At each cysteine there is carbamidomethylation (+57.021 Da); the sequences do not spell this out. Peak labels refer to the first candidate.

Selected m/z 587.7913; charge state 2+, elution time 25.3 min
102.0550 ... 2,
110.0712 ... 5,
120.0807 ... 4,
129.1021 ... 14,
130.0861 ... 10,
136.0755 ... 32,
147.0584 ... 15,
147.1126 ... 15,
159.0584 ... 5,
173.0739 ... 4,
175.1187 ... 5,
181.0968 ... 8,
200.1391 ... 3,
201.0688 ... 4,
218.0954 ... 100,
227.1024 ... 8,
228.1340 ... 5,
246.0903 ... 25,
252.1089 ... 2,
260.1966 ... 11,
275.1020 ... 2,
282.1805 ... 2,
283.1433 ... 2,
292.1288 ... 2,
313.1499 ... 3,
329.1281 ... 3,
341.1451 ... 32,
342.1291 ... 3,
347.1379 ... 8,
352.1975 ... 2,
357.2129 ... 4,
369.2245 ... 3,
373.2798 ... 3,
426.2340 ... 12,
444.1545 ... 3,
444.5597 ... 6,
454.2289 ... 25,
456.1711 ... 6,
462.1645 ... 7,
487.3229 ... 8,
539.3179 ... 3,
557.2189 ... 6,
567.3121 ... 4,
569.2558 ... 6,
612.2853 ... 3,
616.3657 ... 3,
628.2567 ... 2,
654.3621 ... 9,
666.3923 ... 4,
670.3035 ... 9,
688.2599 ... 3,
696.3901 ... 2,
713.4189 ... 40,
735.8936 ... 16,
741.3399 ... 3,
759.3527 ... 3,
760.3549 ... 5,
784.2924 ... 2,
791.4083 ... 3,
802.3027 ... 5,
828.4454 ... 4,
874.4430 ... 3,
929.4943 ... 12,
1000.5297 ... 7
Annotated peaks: 147.11 = y1 | 260.20 = y2 | 373.28 = y3 | 487.32 = y4 | 616.37 = y5 | 713.42 = y6 | 357.21 = y6++ | 828.45 = y7 | 929.49 = y8 | 1000.53 = y9 | 246.09 = b2 | 347.14 = b3 | 462.16 = b4 | 688.26 = b6 | 802.30 = b7 | 129.10 = y1-H2O | 130.09 = y1-NH3 | 696.39 = y6-NH3 | 329.13 = b3-H2O | 444.15 = b4-H2O | 784.29 = b7-H2O | 147.06 = a1 | 218.10 = a2 | 200.14 = int(NI-CO) | 227.10 = int(PE) | 228.13 = int(NI) | 341.15 = int(PEN) | 342.13 = int(DPE) | 454.23 = int(PENI) | 456.17 = int(DPEN) | 567.31 = int(PENII) | 102.06 = imm(E)
Peptide candidates:
1. (carb)-MATDPENIIK (firm)
Molecular formula: C49H83N13O18S
Bond coverage: 9 of 9
Species: Homo sapiens
Order taken from the database: none

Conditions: In terms of species, the sample is from Homo sapiens. Sample details: clinical group: histologically normal; time: fetal; material: brain; extract: SDS-PAGE gel protein fractionation; method: gel fractionation, LTQ Orbitrap Velos; fraction: 18. Proteins were cut into peptides with trypsin. Peptide fragmentation: HCD.